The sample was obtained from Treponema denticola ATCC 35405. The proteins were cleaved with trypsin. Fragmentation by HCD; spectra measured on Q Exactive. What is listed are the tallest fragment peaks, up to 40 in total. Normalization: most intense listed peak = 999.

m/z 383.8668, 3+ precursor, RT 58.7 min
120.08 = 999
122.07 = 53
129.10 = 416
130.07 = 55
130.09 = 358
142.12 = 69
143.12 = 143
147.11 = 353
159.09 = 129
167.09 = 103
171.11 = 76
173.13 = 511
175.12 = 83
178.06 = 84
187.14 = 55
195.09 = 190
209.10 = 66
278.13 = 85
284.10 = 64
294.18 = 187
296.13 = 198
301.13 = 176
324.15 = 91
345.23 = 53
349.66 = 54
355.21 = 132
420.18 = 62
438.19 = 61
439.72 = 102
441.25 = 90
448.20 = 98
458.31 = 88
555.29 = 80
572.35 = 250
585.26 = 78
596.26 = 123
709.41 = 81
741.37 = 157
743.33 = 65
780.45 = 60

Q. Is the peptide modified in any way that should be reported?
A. No modification to report.

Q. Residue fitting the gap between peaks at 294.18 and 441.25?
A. The distance between the peaks is 147.07, which fits the residue mass of phenylalanine (F), 147.07.

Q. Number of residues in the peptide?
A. Number of residues: 9.

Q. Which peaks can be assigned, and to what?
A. 147.11 = y1 | 294.18 = y2 | 441.25 = y3 | 555.29 = y4 | 741.37 = y5 | 439.72 = y6++ | 129.10 = y1-H2O | 130.09 = y1-NH3 | 187.14 = a2 | 167.09 = int. GH-CO | 195.09 = int. GH | 278.13 = int. TGH-H2O | 296.13 = int. TGH | 301.13 = int. WN | 324.15 = int. HW | 438.19 = int. HWN | 448.20 = int. WNF | 585.26 = int. HWNF | 120.08 = immonium F | 159.09 = immonium W

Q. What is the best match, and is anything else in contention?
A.
- ITGHWNFFK | 99%

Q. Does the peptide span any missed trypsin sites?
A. None were missed.

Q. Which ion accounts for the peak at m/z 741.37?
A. The ion y5 accounts for m/z 741.37: the last 5 residues (WNFFK), charge 1+.